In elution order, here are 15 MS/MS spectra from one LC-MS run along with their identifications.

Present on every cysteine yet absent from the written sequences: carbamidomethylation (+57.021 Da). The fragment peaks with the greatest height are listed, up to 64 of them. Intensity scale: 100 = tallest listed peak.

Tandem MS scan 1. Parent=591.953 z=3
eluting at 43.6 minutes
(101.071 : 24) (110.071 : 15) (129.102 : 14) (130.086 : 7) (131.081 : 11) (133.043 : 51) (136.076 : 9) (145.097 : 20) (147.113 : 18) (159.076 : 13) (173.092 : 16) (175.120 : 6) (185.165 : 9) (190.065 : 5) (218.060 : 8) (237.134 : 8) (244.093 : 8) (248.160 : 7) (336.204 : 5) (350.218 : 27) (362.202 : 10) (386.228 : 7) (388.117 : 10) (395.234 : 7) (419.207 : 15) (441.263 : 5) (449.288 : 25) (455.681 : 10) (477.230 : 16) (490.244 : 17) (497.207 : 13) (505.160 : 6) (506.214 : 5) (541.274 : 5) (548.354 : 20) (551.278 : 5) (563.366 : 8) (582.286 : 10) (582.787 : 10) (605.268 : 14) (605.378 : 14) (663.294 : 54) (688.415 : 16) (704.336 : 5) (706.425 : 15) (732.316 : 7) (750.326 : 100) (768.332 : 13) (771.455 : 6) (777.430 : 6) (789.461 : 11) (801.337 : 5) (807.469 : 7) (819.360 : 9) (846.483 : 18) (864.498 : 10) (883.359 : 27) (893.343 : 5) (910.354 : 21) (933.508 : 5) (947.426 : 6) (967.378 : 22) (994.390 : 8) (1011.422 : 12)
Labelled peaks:
mz,ion
110.07,imm(H)
129.10,y1-H2O
130.09,y1-NH3
131.08,internal GT-CO
133.04,imm(C(cam))
147.11,y1
159.08,internal GT
173.09,y3-NH3++
185.17,a2
190.07,internal GC-CO
218.06,internal GC
237.13,internal VH
248.16,y2
336.20,internal VHV
350.22,b3
362.20,y3
395.23,b8-H2O++
449.29,b4
455.68,y8++
477.23,y4
548.35,b5
605.38,b6
663.29,y6
688.42,b7-H2O
706.43,b7
732.32,y7-H2O
750.33,y7
789.46,b8-H2O
807.47,b8
846.48,b9-H2O
864.50,b9
910.35,y8
967.38,y9
First choice: IVHVVGTTGCSADDNTK, near certain, 99%
Mods: only the fixed ones

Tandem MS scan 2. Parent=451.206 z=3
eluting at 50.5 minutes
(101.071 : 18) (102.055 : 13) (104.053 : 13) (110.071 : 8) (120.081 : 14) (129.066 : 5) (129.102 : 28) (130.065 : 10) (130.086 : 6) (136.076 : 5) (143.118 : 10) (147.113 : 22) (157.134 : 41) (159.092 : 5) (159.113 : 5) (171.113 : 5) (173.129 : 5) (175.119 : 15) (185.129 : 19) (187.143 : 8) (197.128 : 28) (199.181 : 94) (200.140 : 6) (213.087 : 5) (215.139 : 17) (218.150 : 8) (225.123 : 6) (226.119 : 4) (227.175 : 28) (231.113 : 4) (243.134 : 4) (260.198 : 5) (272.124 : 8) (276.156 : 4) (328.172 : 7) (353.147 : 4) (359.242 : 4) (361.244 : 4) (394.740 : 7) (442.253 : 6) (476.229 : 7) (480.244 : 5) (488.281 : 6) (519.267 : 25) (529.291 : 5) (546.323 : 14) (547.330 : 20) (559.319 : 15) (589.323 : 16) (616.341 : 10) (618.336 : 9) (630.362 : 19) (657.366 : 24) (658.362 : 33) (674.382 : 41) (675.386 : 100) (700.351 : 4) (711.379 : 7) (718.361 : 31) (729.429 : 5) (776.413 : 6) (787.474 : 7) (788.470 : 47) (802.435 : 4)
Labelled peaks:
mz,ion
101.07,imm(Q)
120.08,imm(F)
129.10,y1-H2O
130.09,y1-NH3
147.11,y1
159.09,imm(W)
200.14,y2-H2O
218.15,y2
328.17,b3
480.24,y4
First choice: RGNWDDQFDAK, very likely, 90%
Mods: none

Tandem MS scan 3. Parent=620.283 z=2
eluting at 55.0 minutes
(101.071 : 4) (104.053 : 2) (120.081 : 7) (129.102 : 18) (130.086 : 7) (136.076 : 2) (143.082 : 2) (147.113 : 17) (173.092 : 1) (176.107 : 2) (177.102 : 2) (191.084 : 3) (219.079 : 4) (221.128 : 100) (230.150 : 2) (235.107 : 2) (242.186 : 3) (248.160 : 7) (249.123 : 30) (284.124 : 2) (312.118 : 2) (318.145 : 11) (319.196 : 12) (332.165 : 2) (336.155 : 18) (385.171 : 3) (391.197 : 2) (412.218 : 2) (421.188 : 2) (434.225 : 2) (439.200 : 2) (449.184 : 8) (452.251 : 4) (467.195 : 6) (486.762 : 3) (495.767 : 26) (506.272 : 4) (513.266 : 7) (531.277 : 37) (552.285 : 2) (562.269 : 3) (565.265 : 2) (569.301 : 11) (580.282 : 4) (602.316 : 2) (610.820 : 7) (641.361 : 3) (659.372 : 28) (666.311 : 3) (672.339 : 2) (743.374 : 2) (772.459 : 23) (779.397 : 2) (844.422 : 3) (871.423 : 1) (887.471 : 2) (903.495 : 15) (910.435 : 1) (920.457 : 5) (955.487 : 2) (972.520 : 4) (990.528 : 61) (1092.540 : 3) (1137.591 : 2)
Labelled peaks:
mz,ion
104.05,imm(M)
129.10,y1-H2O
130.09,y1-NH3
147.11,y1
173.09,a2
230.15,y2-CH4SO
312.12,b3-H2O
565.27,y5
602.32,y6-CH4SO
666.31,y6
779.40,y7
910.44,y8
First choice: EAEMLTAEAM(ox)K, very likely, 90%
Mods: oxidation on M10
Another precursor seems to contribute: TFSMIKPDATK, 2+, precursor 619.83. Ions: y2 248.16, b2 249.12, y3 319.20, b3 336.16, y4 434.23, b4 467.20, y5 531.28, b5 580.28, y6 659.37, y7 772.46, y8 903.50, b8 920.46, y9 990.53, b10 1092.54, y10 1137.59

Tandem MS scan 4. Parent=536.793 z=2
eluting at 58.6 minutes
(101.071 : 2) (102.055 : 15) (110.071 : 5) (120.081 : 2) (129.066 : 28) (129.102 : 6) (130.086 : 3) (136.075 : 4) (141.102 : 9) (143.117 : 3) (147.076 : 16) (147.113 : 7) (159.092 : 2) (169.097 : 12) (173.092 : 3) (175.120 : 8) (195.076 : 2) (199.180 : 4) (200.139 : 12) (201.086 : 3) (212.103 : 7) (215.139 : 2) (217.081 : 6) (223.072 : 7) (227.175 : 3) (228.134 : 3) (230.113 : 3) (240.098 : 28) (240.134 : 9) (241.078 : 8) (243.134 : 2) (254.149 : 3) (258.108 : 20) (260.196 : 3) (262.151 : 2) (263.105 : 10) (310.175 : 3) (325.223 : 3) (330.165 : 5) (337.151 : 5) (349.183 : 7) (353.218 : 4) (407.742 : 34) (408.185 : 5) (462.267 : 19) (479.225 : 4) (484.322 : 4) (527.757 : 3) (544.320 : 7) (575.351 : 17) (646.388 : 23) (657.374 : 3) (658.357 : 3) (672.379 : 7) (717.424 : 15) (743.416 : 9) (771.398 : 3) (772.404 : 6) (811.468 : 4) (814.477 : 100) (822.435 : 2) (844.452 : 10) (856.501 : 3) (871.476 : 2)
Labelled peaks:
mz,ion
101.07,imm(Q)
102.06,a1
141.10,internal PA-CO
169.10,internal PA
175.12,y1
199.18,internal IL-CO
227.18,internal IL
230.11,a2
240.10,b2-H2O
240.13,internal PAA
258.11,b2
262.15,y2
337.15,b3-H2O
349.18,y3
353.22,internal PAAI
407.74,y8++
408.19,b4-H2O
462.27,y4
479.23,b5-H2O
575.35,y5
646.39,y6
717.42,y7
814.48,y8
First choice: EQPAAILSSR at M+1, very likely, 90%
Mods: none

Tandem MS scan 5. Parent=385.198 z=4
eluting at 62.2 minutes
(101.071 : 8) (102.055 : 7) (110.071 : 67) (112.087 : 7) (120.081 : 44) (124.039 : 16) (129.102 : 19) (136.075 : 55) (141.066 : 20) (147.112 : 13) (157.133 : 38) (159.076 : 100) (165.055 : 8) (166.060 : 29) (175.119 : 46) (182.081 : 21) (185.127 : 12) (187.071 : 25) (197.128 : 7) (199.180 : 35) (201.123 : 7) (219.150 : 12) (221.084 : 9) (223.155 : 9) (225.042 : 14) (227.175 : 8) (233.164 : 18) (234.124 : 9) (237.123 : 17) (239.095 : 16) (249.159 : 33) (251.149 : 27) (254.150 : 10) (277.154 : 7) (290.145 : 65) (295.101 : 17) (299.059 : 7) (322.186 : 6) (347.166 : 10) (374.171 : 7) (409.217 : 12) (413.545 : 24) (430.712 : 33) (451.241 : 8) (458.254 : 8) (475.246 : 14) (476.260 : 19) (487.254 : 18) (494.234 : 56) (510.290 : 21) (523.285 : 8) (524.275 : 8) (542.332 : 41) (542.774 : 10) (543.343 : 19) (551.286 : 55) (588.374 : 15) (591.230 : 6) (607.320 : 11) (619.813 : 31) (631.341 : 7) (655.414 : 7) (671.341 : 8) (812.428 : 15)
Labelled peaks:
mz,ion
101.07,imm(Q)
102.06,imm(E)
110.07,imm(H)
112.09,imm(R-NH3)
159.08,a2
175.12,y1
187.07,b2
290.15,y2
322.19,internal AIH
374.17,y6++
413.55,y10+++
430.71,y7++
451.24,y11+++
487.25,y8++
542.77,y9-NH3++
551.29,y9++
591.23,y5
619.81,y10++
First choice: DAIHQILRGEDDR, near certain, 99%
Mods: none

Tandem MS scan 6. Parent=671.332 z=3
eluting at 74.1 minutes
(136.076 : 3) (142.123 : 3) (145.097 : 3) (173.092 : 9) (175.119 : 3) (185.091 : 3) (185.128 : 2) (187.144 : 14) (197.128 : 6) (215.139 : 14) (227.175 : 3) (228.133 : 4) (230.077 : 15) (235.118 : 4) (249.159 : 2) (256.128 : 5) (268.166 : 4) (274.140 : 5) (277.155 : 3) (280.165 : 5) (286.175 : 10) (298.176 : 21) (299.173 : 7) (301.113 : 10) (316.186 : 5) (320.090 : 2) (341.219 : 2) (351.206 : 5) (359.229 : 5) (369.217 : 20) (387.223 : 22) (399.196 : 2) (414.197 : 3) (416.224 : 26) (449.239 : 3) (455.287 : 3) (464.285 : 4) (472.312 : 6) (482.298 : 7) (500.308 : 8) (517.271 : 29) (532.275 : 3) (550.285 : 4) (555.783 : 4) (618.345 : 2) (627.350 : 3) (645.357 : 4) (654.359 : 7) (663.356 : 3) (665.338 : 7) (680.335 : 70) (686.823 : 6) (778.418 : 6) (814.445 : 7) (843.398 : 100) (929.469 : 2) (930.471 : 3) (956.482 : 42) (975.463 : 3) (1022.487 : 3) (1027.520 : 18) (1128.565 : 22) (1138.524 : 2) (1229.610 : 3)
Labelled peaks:
mz,ion
136.08,imm(Y)
230.08,b2
301.11,b3
414.20,b4
665.34,parent-H2O+++
686.82,y13++
975.46,y10
1138.52,y11
First choice: DNAILIPHYFSGNSHAAGK, very likely, 90%
Mods: none
Another precursor seems to contribute: LTTALYYTPSGR, 2+, precursor 671.85. Ions: y1 175.12, b2 215.14, b3 316.19, b4 387.22, y4 416.22, b5 500.31, y5 517.27, y6 680.34, y7 843.40, y8 956.48, y9 1027.52, y10 1128.57, y11 1229.61

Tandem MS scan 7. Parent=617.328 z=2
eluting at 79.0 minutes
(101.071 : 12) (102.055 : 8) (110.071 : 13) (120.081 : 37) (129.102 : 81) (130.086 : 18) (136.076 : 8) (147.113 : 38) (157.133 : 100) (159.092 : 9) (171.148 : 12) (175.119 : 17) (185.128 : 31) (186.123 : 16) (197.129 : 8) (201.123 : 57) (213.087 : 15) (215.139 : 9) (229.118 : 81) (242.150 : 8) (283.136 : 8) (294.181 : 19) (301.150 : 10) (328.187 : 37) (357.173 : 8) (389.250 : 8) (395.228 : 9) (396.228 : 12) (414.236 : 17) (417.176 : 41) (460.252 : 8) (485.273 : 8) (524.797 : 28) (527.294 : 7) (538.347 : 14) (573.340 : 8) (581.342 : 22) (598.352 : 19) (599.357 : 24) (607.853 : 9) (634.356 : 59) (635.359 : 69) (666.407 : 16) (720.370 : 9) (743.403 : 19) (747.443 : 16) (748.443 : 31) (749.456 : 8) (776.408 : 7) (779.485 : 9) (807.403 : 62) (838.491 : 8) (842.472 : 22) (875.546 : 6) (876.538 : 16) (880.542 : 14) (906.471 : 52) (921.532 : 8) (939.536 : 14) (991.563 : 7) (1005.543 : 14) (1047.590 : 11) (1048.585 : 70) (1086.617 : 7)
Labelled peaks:
mz,ion
101.07,imm(Q)
129.10,y1-H2O
130.09,y1-NH3
147.11,y1
201.12,a2
229.12,b2
328.19,b3
460.25,y4
573.34,y5
720.37,y6
743.40,y7-CH4SO
807.40,y7
842.47,y8-CH4SO
906.47,y8
1005.54,y9
First choice: DLVVSM(ox)LNQAK, near certain, 99%
Mods: oxidation on M6

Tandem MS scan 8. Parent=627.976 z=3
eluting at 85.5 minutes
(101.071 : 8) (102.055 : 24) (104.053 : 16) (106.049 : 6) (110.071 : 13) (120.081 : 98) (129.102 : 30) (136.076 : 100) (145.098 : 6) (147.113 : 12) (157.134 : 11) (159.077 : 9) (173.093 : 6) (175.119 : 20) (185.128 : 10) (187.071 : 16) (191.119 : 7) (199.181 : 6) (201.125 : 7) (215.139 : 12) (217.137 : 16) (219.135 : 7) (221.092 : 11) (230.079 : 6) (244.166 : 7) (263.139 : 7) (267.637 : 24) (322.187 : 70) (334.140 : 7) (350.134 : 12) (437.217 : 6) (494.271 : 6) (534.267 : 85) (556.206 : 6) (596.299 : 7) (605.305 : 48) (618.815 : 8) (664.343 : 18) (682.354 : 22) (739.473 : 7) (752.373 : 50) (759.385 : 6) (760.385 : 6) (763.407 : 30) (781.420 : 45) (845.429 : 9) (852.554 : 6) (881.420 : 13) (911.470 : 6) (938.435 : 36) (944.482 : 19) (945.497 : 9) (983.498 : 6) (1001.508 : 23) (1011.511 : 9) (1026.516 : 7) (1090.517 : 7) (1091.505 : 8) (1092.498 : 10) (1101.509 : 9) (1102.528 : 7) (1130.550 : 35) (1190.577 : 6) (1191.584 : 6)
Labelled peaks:
mz,ion
102.06,imm(E)
110.07,imm(H)
120.08,imm(F)
129.10,a2
136.08,imm(Y)
159.08,internal GE-CO
175.12,y1
187.07,internal GE
201.13,internal TV
221.09,internal YG
263.14,internal VY
267.64,y4++
322.19,y2
334.14,internal GEF
350.13,internal YGE
437.22,y3
494.27,b5
534.27,y4
605.31,y5
664.34,b7-H2O
682.35,b7
752.37,y6
763.41,b8-H2O
781.42,b8
881.42,y7
938.44,y8
944.48,b9
983.50,b10-H2O
1001.51,b10
1101.51,y9
1130.55,b11
First choice: VGVHTSTVYGEFAPDFR, near certain, 99%
Mods: none

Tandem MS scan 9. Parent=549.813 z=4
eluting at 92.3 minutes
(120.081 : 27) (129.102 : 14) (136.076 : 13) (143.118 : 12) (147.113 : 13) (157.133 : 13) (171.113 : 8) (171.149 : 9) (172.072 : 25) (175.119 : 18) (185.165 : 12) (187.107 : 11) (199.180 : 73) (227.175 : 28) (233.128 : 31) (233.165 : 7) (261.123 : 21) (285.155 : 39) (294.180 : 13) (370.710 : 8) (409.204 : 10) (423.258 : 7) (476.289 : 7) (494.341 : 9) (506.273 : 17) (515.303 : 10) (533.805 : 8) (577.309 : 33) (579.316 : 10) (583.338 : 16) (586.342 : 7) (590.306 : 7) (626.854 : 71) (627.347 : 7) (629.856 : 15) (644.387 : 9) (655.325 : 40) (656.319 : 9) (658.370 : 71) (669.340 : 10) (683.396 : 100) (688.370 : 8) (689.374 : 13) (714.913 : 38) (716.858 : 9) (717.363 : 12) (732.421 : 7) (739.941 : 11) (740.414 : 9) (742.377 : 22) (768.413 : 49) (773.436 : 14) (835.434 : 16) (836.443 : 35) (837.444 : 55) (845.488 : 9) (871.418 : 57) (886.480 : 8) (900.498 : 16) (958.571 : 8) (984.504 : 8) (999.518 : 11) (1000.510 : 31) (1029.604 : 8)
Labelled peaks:
mz,ion
175.12,y1
515.30,y9++
586.34,y11++
629.86,y12++
655.33,b7
658.37,y13++
714.91,y14++
740.41,a8
768.41,b8
845.49,y7
958.57,y8
1029.60,y9
First choice: VPLAGCGILGSAAALDKDIAKR, very likely, 90%
Mods: only the fixed ones
Another precursor seems to contribute: LIEYGIDFK, 2+, precursor 549.30. Ions: y1 147.11, b2 227.18, y2 294.18, y5 579.32, y6 742.38, y7 871.42, y8 984.50

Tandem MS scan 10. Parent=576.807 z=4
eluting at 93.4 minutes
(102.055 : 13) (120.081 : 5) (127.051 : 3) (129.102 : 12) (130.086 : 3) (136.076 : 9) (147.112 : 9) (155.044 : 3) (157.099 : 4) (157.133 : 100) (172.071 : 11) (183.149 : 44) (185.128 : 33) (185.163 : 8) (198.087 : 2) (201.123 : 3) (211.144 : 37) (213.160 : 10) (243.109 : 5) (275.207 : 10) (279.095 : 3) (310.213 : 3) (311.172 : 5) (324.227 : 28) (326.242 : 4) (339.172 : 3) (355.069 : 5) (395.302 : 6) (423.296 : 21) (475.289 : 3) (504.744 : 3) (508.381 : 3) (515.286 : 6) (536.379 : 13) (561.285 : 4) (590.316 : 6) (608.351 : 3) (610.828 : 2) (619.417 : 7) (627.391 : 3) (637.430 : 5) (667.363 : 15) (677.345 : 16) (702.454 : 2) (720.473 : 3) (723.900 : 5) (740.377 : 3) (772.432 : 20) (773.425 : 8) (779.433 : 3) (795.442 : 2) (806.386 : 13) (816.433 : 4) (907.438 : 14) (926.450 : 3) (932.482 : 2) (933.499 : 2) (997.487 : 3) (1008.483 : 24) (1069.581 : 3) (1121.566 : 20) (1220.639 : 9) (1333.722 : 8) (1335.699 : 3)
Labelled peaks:
mz,ion
102.06,imm(E)
129.10,y1-H2O
130.09,y1-NH3
136.08,imm(Y)
147.11,y1
155.04,b2-NH3
172.07,b2
243.11,b3
608.35,y11++
779.43,y14++
795.44,y7
First choice: GNALYDIENVAIVHHVNNALK, very likely, 90%
Mods: none
Another precursor seems to contribute: AIPILVLTTESDAEKK, 3+, precursor 576.66. Ions: b2 185.13, y2 275.21, y4 475.29, y5 590.32, y6 677.35, y7 806.39, y8 907.44, y9 1008.48, y10 1121.57, y11 1220.64, y12 1333.72

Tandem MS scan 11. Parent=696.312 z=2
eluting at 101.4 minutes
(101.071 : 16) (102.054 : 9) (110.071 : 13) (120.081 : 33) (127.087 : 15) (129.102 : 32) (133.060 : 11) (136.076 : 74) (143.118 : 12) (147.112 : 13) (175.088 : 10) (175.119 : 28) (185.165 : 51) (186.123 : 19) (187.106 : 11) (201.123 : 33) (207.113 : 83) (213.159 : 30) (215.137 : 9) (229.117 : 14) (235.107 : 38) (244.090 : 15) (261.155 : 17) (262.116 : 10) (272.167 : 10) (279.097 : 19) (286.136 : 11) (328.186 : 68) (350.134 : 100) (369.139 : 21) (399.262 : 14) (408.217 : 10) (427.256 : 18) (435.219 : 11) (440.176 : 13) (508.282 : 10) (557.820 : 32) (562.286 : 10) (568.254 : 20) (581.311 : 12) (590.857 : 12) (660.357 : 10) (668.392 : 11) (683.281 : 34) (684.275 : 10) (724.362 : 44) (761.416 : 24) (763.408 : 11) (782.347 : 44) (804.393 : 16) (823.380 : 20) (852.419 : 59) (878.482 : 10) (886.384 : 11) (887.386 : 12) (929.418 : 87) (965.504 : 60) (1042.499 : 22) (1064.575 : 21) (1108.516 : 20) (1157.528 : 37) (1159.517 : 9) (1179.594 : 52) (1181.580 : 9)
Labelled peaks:
mz,ion
120.08,imm(F)
129.10,y1-H2O
136.08,imm(Y)
147.11,y1
207.11,a2
235.11,b2
261.16,y2
350.13,b3
568.25,y4
683.28,y5
782.35,y6
929.42,y7
1042.50,y8
1157.53,y9
First choice: AYDIFVDCFNK, very likely, 90%
Mods: only the fixed ones
Another precursor seems to contribute: VLDVLQSEGYIR, 2+, precursor 696.38. Ions: y1 175.12, b2 213.16, b3 328.19, b4 427.26, b6 668.39, y6 724.36, y7 852.42, y8 965.50, y9 1064.58, y10 1179.59

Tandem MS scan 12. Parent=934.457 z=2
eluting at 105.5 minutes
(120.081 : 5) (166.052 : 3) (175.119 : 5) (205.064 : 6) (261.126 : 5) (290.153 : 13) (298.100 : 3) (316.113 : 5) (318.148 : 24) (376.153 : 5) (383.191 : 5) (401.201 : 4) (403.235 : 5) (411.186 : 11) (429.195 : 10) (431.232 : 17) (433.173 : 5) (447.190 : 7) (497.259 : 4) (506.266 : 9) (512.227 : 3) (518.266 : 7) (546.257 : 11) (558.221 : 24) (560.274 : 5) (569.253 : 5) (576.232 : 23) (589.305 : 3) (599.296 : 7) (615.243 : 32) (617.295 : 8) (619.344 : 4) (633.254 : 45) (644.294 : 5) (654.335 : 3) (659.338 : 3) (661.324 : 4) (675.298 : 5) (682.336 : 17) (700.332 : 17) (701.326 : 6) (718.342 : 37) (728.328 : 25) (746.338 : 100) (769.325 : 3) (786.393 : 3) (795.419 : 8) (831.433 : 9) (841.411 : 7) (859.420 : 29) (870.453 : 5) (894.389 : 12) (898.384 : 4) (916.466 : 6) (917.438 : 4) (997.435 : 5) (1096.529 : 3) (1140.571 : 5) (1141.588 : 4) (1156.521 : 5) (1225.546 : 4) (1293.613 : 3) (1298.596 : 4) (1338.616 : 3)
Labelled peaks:
mz,ion
175.12,y1
894.39,y8
1156.52,y10
1298.60,y12
First choice: IDEVLAAYVPGEDGYTR, very likely, 90%
Mods: none

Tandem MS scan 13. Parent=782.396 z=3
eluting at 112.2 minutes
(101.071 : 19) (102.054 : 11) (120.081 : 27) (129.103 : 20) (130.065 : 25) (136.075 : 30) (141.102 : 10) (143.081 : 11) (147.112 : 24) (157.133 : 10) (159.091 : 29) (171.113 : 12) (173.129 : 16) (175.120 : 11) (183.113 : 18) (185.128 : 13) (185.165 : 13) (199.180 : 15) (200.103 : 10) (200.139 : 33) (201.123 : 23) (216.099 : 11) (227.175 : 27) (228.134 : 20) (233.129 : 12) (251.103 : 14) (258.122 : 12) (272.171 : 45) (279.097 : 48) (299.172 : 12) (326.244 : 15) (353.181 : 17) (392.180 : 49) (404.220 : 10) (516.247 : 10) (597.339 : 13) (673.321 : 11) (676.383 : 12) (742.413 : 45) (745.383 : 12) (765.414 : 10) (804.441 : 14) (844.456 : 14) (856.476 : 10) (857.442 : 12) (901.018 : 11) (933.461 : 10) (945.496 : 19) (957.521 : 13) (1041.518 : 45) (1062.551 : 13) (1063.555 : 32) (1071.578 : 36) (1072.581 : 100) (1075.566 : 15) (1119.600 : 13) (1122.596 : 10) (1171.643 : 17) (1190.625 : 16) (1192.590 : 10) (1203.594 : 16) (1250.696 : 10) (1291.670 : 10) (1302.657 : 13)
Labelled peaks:
mz,ion
101.07,a1
102.05,imm(E)
129.10,y1-H2O
136.08,imm(Y)
147.11,y1
159.09,imm(W)
200.14,a2
228.13,b2
299.17,b3
353.18,b4-NH3
404.22,y4
516.25,b5-NH3
742.41,y8
857.44,y9
1041.52,y11
1071.58,b10-H2O
1203.59,b11
First choice: QVAAYVWGLTNTPSDPGLAEAGK, very likely, 90%
Mods: none

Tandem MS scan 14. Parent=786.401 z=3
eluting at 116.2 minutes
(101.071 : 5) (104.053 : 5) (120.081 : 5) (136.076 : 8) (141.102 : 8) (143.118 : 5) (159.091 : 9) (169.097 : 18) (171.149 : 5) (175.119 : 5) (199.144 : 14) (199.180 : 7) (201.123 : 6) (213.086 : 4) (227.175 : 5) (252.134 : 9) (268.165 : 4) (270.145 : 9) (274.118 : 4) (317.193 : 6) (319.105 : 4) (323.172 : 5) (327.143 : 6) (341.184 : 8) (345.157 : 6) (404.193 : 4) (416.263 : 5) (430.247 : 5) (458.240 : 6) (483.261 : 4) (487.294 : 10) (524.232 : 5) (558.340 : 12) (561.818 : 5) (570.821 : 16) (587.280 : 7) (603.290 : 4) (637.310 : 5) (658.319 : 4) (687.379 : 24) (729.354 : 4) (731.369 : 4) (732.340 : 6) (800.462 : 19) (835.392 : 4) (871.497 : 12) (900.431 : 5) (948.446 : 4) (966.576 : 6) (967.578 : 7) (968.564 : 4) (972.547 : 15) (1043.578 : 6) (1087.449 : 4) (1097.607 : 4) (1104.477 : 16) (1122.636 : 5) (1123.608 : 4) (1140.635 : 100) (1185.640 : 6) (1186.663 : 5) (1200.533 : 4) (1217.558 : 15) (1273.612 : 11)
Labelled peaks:
mz,ion
101.07,imm(Q)
104.05,imm(M)
141.10,internal PA-CO
159.09,imm(W)
169.10,internal PA
175.12,y1
252.13,internal PAT-H2O
268.17,internal GIP
270.15,internal PAT
274.12,b2
317.19,y3
319.11,internal NM(ox)G
327.14,b3-H2O
341.18,internal PATA
345.16,b3
416.26,y4
430.25,a4
458.24,b4
487.29,y5
558.34,y6
561.82,y12-H2O++
570.82,y12++
587.28,b5
658.32,b6
687.38,y7
800.46,y8
871.50,y9
900.43,b8
972.55,y10
1043.58,y11
1087.45,b10-NH3
1104.48,b10
1122.64,y12-H2O
1123.61,y12-NH3
1140.64,y12
1200.53,b11-NH3
1217.56,b11
First choice: WSAIEAQNM(ox)GIPATAIEAAVAAR, near certain, 99%
Mods: oxidation on M9

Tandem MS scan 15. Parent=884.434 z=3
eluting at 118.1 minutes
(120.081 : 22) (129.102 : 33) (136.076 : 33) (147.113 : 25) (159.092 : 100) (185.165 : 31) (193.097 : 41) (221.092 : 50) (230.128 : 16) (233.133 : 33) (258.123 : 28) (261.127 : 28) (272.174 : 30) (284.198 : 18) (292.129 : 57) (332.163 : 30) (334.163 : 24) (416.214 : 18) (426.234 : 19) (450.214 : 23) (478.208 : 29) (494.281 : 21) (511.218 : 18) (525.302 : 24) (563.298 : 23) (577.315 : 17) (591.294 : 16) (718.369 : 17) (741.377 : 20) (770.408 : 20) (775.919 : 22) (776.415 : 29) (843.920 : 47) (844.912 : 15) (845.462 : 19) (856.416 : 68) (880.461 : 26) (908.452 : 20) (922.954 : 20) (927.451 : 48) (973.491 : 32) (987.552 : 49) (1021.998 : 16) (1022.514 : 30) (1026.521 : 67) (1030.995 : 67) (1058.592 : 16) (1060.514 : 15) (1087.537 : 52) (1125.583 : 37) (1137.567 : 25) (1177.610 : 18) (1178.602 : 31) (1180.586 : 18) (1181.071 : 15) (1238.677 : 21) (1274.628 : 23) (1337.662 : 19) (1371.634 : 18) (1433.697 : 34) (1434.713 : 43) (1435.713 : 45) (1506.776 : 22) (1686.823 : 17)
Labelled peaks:
mz,ion
120.08,imm(F)
129.10,y1-H2O
136.08,imm(Y)
147.11,y1
159.09,imm(W)
193.10,a2
221.09,b2
292.13,b3
450.21,a4
478.21,b4
563.30,a5
577.32,y5
591.29,b5
843.92,y16++
880.46,y8
922.95,y18++
973.49,y19++
1022.00,y20-H2O++
1031.00,y20++
1087.54,y21++
1137.57,y11
1180.59,y22++
1274.63,y12
1686.82,y16
First choice: GYAWLDTGTPDSLHDAAGFVSTLEK, very likely, 90%
Mods: none

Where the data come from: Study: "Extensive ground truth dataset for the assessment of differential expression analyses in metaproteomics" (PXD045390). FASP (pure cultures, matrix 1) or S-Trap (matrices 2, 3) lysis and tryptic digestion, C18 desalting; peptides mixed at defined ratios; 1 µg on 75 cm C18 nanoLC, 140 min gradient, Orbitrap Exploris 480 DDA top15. Enzyme used for proteolysis: trypsin. Measured on Orbitrap Exploris 480 (HCD).